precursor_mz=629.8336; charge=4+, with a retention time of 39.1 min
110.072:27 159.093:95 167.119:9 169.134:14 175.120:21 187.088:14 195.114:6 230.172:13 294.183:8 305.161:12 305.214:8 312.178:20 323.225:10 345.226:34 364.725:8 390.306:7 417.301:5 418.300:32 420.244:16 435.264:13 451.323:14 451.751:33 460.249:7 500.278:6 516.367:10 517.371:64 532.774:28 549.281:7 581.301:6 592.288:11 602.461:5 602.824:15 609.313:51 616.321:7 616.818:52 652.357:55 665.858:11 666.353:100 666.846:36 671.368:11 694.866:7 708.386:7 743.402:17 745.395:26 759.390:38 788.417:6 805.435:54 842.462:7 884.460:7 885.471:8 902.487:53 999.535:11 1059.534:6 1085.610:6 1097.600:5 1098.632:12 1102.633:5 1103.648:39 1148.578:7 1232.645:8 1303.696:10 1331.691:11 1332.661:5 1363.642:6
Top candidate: (+304.21)-DEPFRDPAVWPPPVPAEHR - very strong, 99%
Molecular formula: C110[13C]7H171N29[15N]2O31 | Error: +4.8 ppm | Intensity explained: 57% | Protein match: Katanin p60 ATPase-containing subunit A-like 1 (Katnal1, Q8K0T4) | Species: Mus musculus | Neutral mass: 2515.305 Da
Explained peaks: {"110.072": "imm(H)", "159.093": "imm(W)", "167.119": "PP-CO internal", "175.120": "y1", "195.114": "PP internal", "294.183": "PPV internal", "305.161": "y5(2+)", "305.214": "cleaved tag", "312.178": "y2", "420.244": "b1", "451.751": "y8(2+)", "500.278": "y9(2+)", "532.774": "b6(2+)", "549.281": "b2", "581.301": "b7(2+)", "592.288": "y5-NH3", "609.313": "y5", "616.818": "b8(2+)", "666.353": "b9(2+)", "708.386": "y6", "759.390": "b10(2+)", "788.417": "y7-NH3", "805.435": "y7", "885.471": "y8-NH3", "902.487": "y8", "999.535": "y9", "1232.645": "b8", "1303.696": "a9", "1331.691": "b9"}

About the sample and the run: Sampled organism(s): Mus musculus. Conditions of this sample: material: medial prefrontal cortex. For digestion, trypsin was used. Spectra from Orbitrap Fusion Lumos.